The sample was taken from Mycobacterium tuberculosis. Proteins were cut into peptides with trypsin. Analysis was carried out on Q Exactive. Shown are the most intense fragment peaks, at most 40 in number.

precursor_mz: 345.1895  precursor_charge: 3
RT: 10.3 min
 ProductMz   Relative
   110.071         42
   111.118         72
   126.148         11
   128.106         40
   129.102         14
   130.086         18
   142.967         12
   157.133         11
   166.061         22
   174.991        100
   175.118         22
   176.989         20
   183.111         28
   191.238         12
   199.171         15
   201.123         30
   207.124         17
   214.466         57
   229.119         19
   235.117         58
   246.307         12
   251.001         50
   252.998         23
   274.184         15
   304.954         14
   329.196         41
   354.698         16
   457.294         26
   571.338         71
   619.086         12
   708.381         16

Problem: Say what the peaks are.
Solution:
- y1 +R, 175.12
- y3 +PG, 329.20
- y4 +K, 457.29
- y5 +N, 571.34
- y6 +H, 708.38
- y6²⁺, 354.70
- b2 +LD, 229.12
- a2, 201.12
- imm H, 110.07

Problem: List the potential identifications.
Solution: LDPHNKPGR
ID confidence: confident, 99%